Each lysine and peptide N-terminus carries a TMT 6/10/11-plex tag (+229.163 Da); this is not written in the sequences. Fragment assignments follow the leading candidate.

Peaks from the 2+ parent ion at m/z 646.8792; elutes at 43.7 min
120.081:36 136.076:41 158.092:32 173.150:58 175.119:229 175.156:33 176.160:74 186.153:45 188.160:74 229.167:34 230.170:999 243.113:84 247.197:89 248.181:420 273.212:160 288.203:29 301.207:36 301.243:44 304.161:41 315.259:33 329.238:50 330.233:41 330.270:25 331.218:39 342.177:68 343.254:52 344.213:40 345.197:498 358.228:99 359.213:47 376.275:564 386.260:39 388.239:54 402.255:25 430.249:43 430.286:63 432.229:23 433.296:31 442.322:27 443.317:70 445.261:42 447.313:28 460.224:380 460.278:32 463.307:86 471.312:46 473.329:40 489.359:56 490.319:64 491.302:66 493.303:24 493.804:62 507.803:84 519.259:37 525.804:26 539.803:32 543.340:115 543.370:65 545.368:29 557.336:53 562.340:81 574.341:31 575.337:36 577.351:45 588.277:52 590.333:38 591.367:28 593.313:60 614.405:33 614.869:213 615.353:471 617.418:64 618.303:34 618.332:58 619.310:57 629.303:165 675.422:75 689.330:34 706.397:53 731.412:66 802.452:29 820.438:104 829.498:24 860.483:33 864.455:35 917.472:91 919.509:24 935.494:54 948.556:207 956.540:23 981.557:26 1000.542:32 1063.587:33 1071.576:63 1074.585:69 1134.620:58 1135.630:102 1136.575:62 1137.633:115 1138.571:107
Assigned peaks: y(1) +K 376.275 | y(2) +D 491.302 | y(3) +A 562.340 | y(4) +L 675.422 | y(7) +SSV 948.556 | b(1) +D 345.197 | b(2) +S 432.229 | b(3) +S 519.259 | b(4) +V 618.332 | b(5) +L 731.412 | b(6) +A 802.452 | b(7) +D 917.472 | a(4) 590.333 | whole tag 230.170
Top hit: DSSVLADK
Posterior probability: 0.99
Modifications: only the fixed ones | Formula: C50[13C]8H99N11[15N]2O19 | Calculated mass: 1291.7389 Da | Error: +3.8 ppm | Matched intensity: 32% | Bond coverage: 7 of 7 | From protein: Dolichyl-diphosphooligosaccharide--protein glycosyltransferase subunit 2 (OstDelta, Q7K110) | Residues: 319-326 | Protein's organism: Drosophila melanogaster | Neutral mass: 1291.744 Da

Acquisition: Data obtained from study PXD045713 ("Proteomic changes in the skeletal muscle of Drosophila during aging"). Origin (species): Drosophila melanogaster. Thoraces (50 per sample) homogenised in 8 M urea, LysC/trypsin digestion, TMT 10-plex labelling, pooled, basic pH reverse-phase fractionation, acidic pH C18 nanoLC-MS/MS on Orbitrap Fusion, data-dependent HCD. Proteins were cut into peptides with trypsin. Precursors were fragmented using HCD; instrument: Orbitrap Fusion.